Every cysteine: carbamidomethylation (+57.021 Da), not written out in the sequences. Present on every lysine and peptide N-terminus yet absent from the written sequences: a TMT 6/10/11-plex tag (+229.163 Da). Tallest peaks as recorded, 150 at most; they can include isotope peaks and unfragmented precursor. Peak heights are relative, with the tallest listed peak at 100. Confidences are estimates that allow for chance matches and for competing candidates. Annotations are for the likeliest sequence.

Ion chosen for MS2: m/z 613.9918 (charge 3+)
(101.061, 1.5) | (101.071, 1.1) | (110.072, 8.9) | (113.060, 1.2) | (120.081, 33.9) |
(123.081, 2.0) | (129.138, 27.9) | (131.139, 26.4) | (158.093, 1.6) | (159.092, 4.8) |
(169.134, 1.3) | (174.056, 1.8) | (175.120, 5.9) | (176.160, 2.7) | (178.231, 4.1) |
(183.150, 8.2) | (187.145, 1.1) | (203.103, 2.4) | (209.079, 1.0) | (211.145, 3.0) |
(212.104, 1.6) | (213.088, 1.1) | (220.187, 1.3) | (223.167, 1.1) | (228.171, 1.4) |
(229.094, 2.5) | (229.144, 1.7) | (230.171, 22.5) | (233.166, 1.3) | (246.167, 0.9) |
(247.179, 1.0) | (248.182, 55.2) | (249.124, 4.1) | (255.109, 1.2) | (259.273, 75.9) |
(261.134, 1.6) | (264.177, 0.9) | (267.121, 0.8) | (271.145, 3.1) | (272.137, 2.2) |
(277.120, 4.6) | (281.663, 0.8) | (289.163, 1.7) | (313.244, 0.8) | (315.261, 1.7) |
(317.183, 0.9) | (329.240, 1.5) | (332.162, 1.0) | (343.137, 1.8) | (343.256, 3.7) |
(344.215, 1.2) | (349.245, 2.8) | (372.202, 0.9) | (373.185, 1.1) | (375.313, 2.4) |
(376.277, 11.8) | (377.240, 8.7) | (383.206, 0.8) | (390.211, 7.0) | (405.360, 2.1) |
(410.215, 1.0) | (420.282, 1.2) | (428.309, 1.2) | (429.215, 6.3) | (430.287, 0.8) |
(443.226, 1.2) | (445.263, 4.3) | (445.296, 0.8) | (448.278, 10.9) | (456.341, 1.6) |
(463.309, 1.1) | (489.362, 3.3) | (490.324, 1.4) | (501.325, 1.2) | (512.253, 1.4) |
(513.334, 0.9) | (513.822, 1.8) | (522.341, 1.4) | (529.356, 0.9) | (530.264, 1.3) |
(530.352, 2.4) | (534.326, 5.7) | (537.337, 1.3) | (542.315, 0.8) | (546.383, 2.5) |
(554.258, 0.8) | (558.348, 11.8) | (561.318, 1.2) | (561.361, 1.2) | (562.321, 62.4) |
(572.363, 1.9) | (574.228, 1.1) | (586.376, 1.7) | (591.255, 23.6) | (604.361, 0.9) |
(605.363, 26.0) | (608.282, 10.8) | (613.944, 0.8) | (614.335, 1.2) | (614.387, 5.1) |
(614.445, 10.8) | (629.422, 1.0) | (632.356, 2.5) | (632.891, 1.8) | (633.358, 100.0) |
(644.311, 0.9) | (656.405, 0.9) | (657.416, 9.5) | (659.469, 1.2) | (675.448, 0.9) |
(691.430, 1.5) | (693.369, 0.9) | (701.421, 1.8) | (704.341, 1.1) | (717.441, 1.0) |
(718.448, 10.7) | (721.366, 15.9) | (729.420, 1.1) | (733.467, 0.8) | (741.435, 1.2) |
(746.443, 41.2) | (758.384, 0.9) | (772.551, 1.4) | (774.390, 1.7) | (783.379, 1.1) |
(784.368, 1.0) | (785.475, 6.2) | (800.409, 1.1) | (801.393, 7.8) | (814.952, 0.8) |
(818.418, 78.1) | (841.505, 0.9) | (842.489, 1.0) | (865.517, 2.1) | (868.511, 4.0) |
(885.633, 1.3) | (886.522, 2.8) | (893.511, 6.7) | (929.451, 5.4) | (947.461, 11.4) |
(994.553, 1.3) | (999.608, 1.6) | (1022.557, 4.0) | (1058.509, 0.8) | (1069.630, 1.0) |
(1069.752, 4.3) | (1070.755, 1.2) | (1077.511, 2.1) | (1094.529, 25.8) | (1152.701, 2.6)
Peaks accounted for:
175.120	y1
289.163	y2
390.211	y3
608.282	y4
721.366	y5
818.418	y6
947.461	y7
1094.529	y8
377.240	b1
448.278	b2
562.321	b3
633.358	b4
746.443	b5
893.511	b6
1022.557	b7
158.093	y1-NH3
272.137	y2-NH3
372.202	y3-H2O
373.185	y3-NH3
591.255	y4-NH3
704.341	y5-NH3
800.409	y6-H2O
801.393	y6-NH3
929.451	y7-H2O
1077.511	y8-NH3
729.420	b5-NH3
349.245	a1
420.282	a2
534.326	a3
605.363	a4
718.448	a5
865.517	a6
183.150	PL-CO internal
211.145	PL internal
249.124	FE-CO internal
277.120	FE internal
332.162	LW(diox) internal
429.215	PLW(diox) internal
530.264	PLW(diox)T internal
120.081	Imm-F
159.092	Imm-W
230.171	whole tag
129.138	reporter
131.139	reporter
Putative peptide: FANAIFEPLW(diox)TNR (90%)
Elemental formula: C83[13C]4H127N20[15N]O23
Calculated monoisotopic mass: 1838.9518 Da
Error: +0.9 ppm
Backbone bonds with an ion: 12 of 12
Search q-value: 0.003
Measured neutral mass: 1838.954 Da

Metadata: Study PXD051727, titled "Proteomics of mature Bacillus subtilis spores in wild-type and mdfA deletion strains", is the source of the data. Sample: Bacillus subtilis PY79. Sample conditions: strain: PY79; material: mature spores; extract: high pH reversed-phase peptide fraction; fraction: 8. Enzyme used for proteolysis: trypsin. The spectra were recorded on Orbitrap Fusion.